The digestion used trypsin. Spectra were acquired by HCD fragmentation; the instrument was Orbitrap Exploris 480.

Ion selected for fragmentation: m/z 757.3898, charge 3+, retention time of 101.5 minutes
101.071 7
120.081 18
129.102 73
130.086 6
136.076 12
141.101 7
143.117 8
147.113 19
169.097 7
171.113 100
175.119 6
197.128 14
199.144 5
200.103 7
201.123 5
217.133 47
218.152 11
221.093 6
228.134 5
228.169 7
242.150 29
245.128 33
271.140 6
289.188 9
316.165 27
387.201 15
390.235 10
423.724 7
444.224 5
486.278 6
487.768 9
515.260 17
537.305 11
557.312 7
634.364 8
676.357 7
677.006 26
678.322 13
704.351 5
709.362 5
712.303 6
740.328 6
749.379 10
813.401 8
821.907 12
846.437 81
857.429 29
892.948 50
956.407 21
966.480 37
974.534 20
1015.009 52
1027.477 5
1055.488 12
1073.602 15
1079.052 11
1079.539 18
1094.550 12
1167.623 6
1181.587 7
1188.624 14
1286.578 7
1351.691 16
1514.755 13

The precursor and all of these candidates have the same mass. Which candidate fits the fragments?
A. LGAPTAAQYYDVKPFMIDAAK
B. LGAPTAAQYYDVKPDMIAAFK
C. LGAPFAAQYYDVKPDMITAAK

Answer: C

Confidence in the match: 0.99
What each peak is:
ion	m/z
imm. Q	101.071
imm. F	120.081
y1-H2O	129.102
y1-NH3	130.086
imm. Y	136.076
internal-AP-CO	141.101
a2	143.117
y1	147.113
internal-AP	169.097
b2	171.113
internal-AQ	200.103
y2-NH3	201.123
internal-PF-CO	217.133
y2	218.152
internal-VK	228.169
b3	242.150
internal-PF	245.128
internal-AAQ	271.140
y3	289.188
internal-APF	316.165
internal-APFA	387.201
y4	390.235
y8^2	423.724
b5	486.278
y9^2	487.768
internal-PFAAQ	515.260
y10^2	537.305
b6	557.312
y6	634.364
y12^2	676.357
y18^3	677.006
internal-PFAAQY	678.322
b13-NH3^2	704.351
y7	749.379
y14-NH3^2	813.401
y14^2	821.907
y8	846.437
y15^2	857.429
y16^2	892.948
y17^2	966.480
y9	974.534
y18^2	1015.009
y10	1073.602
y20^2	1079.052
y11	1188.624
y12	1351.691
y13	1514.755